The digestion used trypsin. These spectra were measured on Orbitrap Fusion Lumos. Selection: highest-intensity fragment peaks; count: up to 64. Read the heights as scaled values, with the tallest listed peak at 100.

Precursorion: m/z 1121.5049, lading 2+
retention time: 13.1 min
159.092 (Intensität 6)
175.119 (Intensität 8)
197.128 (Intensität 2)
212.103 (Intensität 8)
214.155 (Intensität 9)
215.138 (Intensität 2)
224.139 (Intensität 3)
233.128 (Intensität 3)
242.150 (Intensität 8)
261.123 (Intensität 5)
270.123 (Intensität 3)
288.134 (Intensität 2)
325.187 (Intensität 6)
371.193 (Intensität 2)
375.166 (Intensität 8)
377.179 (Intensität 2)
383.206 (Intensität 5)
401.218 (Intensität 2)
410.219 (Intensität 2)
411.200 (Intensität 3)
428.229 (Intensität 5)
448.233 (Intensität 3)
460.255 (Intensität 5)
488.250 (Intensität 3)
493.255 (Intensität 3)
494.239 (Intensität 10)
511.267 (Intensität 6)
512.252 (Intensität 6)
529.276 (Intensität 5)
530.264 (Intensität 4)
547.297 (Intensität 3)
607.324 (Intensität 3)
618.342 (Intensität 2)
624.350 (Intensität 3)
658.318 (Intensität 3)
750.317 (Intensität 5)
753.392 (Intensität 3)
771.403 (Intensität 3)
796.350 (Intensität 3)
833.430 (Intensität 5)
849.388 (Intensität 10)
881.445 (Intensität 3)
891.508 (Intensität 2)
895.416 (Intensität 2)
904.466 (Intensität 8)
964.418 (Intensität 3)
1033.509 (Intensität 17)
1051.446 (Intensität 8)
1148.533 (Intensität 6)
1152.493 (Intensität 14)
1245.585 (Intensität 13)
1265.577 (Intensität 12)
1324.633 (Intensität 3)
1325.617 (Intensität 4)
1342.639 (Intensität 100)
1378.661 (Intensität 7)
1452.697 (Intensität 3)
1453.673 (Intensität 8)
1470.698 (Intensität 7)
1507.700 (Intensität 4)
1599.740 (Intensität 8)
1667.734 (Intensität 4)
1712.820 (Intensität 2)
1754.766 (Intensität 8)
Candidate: YPNISC[Carbamidomethyl]ELLTSDVSQMNDR
Chance of being right: 0.99
Also possible: none
Molecular formula: C92H148N26O35S2; Cleavages seen: 13 of 18; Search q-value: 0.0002; Order not fixed by the main ion series: Y1-P2, S14-D18
Assigned peaks: 175.119 -> y1; 750.317 -> y6; 849.388 -> y7; 964.418 -> y8; 1051.446 -> y9; 1152.493 -> y10; 1265.577 -> y11; 1378.661 -> y12; 1507.700 -> y13; 1667.734 -> y14; 1754.766 -> y15; 261.123 -> b2; 375.166 -> b3; 488.250 -> b4; 233.128 -> a2; 460.255 -> a4; 325.187 -> PNI internal